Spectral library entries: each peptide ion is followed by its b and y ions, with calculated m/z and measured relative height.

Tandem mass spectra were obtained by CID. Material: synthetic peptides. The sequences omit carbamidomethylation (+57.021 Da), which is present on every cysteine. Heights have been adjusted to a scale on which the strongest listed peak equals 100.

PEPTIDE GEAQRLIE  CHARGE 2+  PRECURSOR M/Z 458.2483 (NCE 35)
148.060	25	y1
187.071	10	b2
258.108	5	b3
261.145	20	y2
265.668	1	y4²⁺
328.180	9	b6²⁺
329.698	2	y5²⁺
365.216	22	y6²⁺
374.229	7	y3
384.722	88	b7²⁺
386.167	10	b4
429.738	6	y7²⁺
530.330	8	y4
542.268	6	b5
655.352	30	b6
658.388	8	y5
729.425	16	y6
768.436	100	b7

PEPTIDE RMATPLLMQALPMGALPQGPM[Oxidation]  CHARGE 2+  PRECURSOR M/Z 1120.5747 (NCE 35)
320.127	2	y3
460.234	3	b4
545.239	52	y5
658.323	8	y6
670.370	3	b6
783.455	8	b7
786.381	3	y8
848.459	1	b16²⁺
914.495	10	b8
989.525	4	b19²⁺
1014.475	78	y10
1038.052	1	b20²⁺
1042.554	8	b9
1127.559	4	y11
1198.596	7	y12
1226.675	100	b11
1326.654	4	y13
1454.768	6	b13
1457.695	4	y14
1511.790	2	b14
1570.779	1	y15
1582.827	10	b15
1695.911	62	b16
1780.916	3	y17
1921.022	4	b18
1978.043	2	b19

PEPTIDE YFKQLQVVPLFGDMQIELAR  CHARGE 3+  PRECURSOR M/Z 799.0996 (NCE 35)
244.645	1	y4²⁺
359.240	5	y3
404.721	1	b6²⁺
430.737	2	y7²⁺
439.234	1	b3
454.255	7	b7²⁺
488.283	8	y4
503.790	11	b8²⁺
552.316	2	b9²⁺
567.293	3	b4
590.295	3	y10²⁺
601.367	8	y5
608.858	7	b10²⁺
646.837	2	y11²⁺
680.377	6	b5
682.392	12	b11²⁺
695.363	100	y12²⁺
710.903	5	b12²⁺
729.425	7	y6
744.898	13	y13²⁺
768.417	7	b13²⁺
808.435	3	b6
833.937	3	b14²⁺
858.461	4	y15²⁺
860.466	5	y7
897.966	3	b15²⁺
907.504	15	b7
915.003	3	y16²⁺
954.508	8	b16²⁺
975.493	7	y8
979.032	5	y17²⁺
1006.572	43	b8
1019.029	2	b17²⁺
1032.514	23	y9
1043.080	3	y18²⁺
1075.571	12	b18²⁺
1103.625	2	b9
1111.090	4	b19²⁺
1116.614	2	y19²⁺
1179.583	10	y10
1216.709	3	b10
1292.667	2	y11
1389.719	20	y12

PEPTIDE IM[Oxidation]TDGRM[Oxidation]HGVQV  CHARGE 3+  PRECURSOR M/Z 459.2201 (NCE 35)
246.145	6	y2
261.127	9	b2
362.174	3	b3
402.235	1	y4
419.183	1	b7²⁺
450.229	29	y8²⁺
477.201	17	b4
487.713	9	b8²⁺
507.743	3	y9²⁺
516.224	13	b9²⁺
534.223	6	b5
558.267	36	y10²⁺
565.758	38	b10²⁺
629.787	100	b11²⁺
631.784	23	y11²⁺

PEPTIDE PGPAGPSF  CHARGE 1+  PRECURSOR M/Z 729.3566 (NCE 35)
252.134	4	b3
253.118	2	y2
323.171	16	b4
350.171	10	y3
380.193	42	b5
407.193	15	y4
477.246	6	b6
478.230	2	y5
564.278	16	b7
575.282	100	y6
632.304	22	y7

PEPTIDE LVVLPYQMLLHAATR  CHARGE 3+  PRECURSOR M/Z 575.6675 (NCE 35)
213.160	6	b2
312.228	5	b3
425.312	3	b4
650.845	40	y11²⁺
707.387	27	y12²⁺
756.921	100	y13²⁺
806.456	2	y14²⁺